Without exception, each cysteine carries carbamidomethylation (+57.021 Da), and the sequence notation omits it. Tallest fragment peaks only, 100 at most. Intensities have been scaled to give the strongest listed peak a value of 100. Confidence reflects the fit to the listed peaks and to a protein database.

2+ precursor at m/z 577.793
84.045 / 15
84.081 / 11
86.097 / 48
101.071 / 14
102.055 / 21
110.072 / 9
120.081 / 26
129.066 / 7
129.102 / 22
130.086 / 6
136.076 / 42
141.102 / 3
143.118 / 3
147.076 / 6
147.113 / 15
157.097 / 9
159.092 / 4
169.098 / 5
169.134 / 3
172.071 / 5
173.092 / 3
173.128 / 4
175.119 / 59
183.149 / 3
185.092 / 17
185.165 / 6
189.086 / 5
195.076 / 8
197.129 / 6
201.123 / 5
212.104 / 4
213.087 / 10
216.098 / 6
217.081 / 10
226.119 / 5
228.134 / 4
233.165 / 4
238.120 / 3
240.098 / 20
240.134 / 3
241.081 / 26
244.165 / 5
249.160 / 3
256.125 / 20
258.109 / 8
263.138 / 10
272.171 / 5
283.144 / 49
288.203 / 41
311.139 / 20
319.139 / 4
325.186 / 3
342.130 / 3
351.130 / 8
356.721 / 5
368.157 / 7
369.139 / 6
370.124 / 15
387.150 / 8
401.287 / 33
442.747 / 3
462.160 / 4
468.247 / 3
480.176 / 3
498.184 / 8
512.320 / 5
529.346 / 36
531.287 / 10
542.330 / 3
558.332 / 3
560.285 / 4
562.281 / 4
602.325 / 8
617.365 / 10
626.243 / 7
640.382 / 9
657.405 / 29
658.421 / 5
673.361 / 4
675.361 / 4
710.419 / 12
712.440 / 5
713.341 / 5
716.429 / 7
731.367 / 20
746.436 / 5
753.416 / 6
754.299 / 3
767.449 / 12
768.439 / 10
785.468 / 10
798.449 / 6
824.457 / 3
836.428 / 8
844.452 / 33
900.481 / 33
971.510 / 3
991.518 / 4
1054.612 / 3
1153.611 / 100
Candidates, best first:
1. (-17.03)-QEEQQQLLR | very high
Calculated mass: 1153.5728 Da
Precursor neutral mass: 1153.571 Da
Order taken from the database: Q1-E2
Peak annotations: a1 (84.045), imm. L/I (86.097), imm. Q (101.071), imm. E (102.055), y1 (175.119), a2 (213.087), b2 (241.081), y2 (288.203), a3 (342.130), int EEQ-H2O (369.139), b3 (370.124), int EEQ (387.150), y3 (401.287), b4-H2O (480.176), b4 (498.184), y4-NH3 (512.320), y4 (529.346), b5 (626.243), y5-NH3 (640.382), y5 (657.405), b6 (754.299), y6-NH3 (768.439), y6 (785.468)

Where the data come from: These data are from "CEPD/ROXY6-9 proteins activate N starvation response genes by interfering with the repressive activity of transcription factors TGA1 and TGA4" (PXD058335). Sample: Arabidopsis thaliana. Recorded for this sample: strain: Col-0; material: root; treatment: biotin 150 µM, 1 h; extract: streptavidin pull-down of biotinylated proteins. Proteins were subjected to digestion with trypsin. The experiment used Q Exactive HF as its mass spectrometer. These are deconvoluted peaks, so an ion of higher charge, the precursor included, can appear at its 1+ m/z.